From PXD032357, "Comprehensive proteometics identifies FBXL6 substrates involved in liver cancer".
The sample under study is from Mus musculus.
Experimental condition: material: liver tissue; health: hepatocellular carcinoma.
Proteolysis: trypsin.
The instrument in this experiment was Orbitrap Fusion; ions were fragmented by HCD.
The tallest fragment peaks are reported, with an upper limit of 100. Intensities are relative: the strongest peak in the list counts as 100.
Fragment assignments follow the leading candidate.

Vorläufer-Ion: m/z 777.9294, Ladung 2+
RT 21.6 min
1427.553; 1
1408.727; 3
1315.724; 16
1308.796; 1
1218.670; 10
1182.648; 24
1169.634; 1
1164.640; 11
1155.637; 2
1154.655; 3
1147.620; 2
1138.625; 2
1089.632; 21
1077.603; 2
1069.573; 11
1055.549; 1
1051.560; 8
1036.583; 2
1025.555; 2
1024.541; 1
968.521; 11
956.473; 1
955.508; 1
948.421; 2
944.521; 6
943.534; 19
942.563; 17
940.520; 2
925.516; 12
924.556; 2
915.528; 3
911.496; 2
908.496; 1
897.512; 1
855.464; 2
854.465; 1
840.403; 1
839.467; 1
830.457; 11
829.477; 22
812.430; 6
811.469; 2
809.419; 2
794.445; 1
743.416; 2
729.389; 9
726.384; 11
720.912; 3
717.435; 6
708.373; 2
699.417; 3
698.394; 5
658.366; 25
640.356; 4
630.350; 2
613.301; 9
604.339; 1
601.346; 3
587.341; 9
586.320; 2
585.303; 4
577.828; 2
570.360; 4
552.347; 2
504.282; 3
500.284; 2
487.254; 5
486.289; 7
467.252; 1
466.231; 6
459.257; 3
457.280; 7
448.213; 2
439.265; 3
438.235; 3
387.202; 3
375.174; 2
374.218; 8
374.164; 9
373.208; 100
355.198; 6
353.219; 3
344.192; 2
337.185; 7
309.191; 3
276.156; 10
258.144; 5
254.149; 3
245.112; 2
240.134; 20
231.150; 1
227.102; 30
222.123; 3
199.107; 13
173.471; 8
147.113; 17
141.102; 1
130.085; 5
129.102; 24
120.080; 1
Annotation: 120.080 [imm. F] | 129.102 [y1-H2O] | 130.085 [y1-NH3] | 147.113 [y1] | 199.107 [int. PE-CO] | 222.123 [b2-H2O] | 227.102 [int. PE] | 240.134 [b2] | 258.144 [y2-H2O] | 276.156 [y2] | 309.191 [a3] | 337.185 [b3] | 344.192 [int. K[GG]T] | 355.198 [y3-H2O] | 373.208 [y3] | 438.235 [a4] | 439.265 [int. LK[GG]T-H2O] | 448.213 [b4-H2O] | 457.280 [int. LK[GG]T] | 466.231 [b4] | 486.289 [y4] | 487.254 [int. PEFL] | 570.360 [int. LK[GG]TI] | 585.303 [a5] | 587.341 [y5] | 613.301 [b5] | 640.356 [b10++] | 658.366 [y10++] | 708.373 [b6-H2O] | 726.384 [b6] | 729.389 [int. PEFLK[GG]] | 811.469 [y6-H2O] | 829.477 [y6] | 924.556 [y7-H2O] | 940.520 [a7] | 942.563 [y7] | 968.521 [b7] | 1051.560 [b8-H2O] | 1069.573 [b8] | 1089.632 [y8] | 1154.655 [a9] | 1164.640 [b9-H2O] | 1182.648 [b9] | 1218.670 [y9] | 1315.724 [y10]
Hits:
1. [Gln->pyro-Glu]-QKPEFLK[GG]TIPEK - confident
Molecular formula: C72H115N17O21
Theoretical neutral mass: 1553.8453 Da
Matched intensity: 74%
From protein: Glutathione S-transferase Mu 1 (Gstm1, P10649)
Organism: Mus musculus
Stretches of unproven order: Q1-K2